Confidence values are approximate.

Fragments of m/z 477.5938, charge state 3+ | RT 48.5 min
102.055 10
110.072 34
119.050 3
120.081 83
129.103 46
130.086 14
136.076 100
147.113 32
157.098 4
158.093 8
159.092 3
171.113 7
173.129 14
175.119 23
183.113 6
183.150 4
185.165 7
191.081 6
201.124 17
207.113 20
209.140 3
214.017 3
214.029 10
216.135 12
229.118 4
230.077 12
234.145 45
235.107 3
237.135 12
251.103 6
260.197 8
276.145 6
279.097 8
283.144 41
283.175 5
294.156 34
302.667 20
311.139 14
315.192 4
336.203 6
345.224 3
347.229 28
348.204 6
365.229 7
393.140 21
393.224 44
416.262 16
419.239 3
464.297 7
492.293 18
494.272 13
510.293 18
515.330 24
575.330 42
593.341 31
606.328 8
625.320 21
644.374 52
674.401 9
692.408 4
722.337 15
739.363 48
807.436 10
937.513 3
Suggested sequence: GVHVVTVNDYLSK (0.99)
PTMs: none
Intensity explained: 63%
Cleavages seen: 11 of 12
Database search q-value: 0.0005
Observed mass: 1429.760 Da
Matched peaks:
136.076 → imm. Y
739.363 → y6
129.103 → a2
234.145 → y2
393.224 → b4
575.330 → b6-H2O
294.156 → b3
110.072 → imm. H
147.113 → y1
593.341 → b6
347.229 → y3
625.320 → y5
393.140 → internal NDY
510.293 → y4
492.293 → b5
201.124 → internal VT
722.337 → y6-NH3
130.086 → y1-NH3
173.129 → internal VT-CO
230.077 → internal ND
216.135 → y2-H2O
237.135 → internal VH
674.401 → b7-H2O
279.097 → internal DY
464.297 → a5
365.229 → a4
251.103 → internal DY-CO
336.203 → internal VHV
183.113 → internal VT-H2O
276.145 → b3-H2O
692.408 → b7
157.098 → b2
209.140 → internal VH-CO

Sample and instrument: Conditions of this sample: organism: mouse gut metagenome; material: faeces. The digesting enzyme was trypsin. Instrument = Q Exactive HF; fragmentation = HCD.